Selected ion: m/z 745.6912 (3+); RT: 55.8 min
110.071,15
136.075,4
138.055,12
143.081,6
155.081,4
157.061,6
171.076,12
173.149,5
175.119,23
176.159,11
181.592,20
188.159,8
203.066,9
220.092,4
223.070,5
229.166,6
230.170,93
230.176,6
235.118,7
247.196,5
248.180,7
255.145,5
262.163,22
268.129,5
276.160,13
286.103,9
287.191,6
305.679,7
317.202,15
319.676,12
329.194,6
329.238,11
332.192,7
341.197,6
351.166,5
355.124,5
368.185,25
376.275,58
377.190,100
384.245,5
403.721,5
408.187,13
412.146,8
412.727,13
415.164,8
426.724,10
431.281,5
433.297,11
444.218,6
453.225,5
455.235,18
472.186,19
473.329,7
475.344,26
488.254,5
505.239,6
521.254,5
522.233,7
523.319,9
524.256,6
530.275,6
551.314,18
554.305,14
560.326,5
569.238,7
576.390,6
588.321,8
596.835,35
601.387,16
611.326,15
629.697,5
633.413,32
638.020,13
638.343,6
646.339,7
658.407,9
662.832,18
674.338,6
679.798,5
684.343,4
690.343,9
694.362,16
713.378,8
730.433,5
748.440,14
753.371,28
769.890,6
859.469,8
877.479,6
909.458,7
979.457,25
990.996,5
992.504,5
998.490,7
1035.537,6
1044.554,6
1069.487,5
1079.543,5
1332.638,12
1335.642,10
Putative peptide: [TMT6plex]-SPHSDVGC[Carbamidomethyl]SSDEDGTVK[TMT6plex]
Est. probability: 99%
Modifications: a TMT 6/10/11-plex tag on the N-terminus, carbamidomethylation on C8 and a TMT 6/10/11-plex tag on K17 | Elemental formula: C85[13C]8H149N23[15N]2O36S | Monoisotopic mass: 2234.0527 Da | Precursor mass error: -0.4 ppm | Observed mass: 2234.052 Da | Order not fixed by the main ion series: P2-H3
Peak assignments: 110.071 immonium H | 230.170 tag ion | 276.160 b3(2+) | 317.202 b1 | 319.676 b4(2+) | 368.185 b5-18(2+) | 376.275 y1 | 377.190 b5(2+) | 426.724 b6(2+) | 455.235 b7(2+) | 475.344 y2 | 523.319 a3 | 551.314 b3 | 576.390 y3 | 633.413 y4 | 638.343 b4 | 679.798 b11(2+) | 730.433 y5-18 | 748.440 y5 | 753.371 b5 | 859.469 y6-18 | 877.479 y6 | 909.458 b7 | 992.504 y7 | 1069.487 b8 | 1079.543 y8

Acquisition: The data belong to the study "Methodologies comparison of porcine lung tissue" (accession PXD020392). Source organism: Sus scrofa domesticus. Sample conditions: material: lung tissue; tmt mix: control and hydrogen sulfide inhalation lung samples; fraction: fraction 4. Digestion was done with trypsin. Setup: Orbitrap Fusion Lumos, HCD.